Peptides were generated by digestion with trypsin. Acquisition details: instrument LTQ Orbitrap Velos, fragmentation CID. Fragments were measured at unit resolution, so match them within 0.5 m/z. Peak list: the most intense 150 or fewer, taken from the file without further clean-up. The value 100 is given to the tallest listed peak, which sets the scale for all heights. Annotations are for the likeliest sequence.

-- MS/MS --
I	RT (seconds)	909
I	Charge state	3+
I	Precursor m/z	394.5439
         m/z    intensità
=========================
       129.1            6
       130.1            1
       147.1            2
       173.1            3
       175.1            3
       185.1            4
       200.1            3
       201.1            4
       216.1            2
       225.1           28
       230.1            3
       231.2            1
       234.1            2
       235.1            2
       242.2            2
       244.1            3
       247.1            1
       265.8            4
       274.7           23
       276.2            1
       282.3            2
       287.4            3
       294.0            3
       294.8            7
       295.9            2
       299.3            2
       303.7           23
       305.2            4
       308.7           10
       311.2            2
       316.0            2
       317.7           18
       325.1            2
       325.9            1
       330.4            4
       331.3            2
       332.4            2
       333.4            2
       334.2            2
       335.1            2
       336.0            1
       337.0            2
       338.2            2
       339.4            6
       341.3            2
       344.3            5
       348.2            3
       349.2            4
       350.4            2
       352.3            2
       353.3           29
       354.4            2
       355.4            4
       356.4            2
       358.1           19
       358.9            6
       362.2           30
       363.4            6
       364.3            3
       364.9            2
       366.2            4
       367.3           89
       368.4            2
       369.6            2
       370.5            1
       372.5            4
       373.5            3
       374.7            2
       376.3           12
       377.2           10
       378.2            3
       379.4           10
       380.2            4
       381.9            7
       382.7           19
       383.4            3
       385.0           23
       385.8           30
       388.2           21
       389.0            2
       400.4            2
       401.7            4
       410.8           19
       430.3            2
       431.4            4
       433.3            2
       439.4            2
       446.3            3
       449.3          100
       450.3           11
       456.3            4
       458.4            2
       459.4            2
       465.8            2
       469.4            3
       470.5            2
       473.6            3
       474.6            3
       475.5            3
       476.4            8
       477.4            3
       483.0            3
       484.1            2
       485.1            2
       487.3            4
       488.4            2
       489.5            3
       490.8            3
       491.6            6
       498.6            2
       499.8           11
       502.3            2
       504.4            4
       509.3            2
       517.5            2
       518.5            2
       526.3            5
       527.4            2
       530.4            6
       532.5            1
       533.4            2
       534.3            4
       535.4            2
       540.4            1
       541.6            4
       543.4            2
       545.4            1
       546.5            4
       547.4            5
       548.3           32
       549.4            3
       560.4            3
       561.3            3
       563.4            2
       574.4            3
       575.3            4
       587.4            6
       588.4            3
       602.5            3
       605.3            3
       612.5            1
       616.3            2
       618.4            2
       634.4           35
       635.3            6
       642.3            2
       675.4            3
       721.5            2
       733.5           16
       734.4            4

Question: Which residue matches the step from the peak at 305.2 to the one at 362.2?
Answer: The observed gap, 57.0, agrees with the residue mass of glycine (G), 57.0.

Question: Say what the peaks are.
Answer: y3 +ASK at 305.2, y4 +G at 362.2, y5 +S at 449.3, y5++ at 225.1, y6 +V at 548.3, y6++ at 274.7, b5 at 487.3, b6 +F at 634.4, b6++ at 317.7, b7 +V at 733.5, b7++ at 367.3, b8++ +S at 410.8, b6-H2O++ at 308.7, y5 isotope at 450.3, y6 isotope at 549.4, b6 isotope at 635.3, b7 isotope at 734.4

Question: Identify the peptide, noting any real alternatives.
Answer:
1. AKAESFVSGASK, 99%

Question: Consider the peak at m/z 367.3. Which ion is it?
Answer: m/z: 367.3 | Ion: b7++ | Description: the first 7 residues (AKAESFV), charge 2+

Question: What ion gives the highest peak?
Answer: Identity of m/z 449.3: y5 - the last 5 residues (SGASK), charge 1+.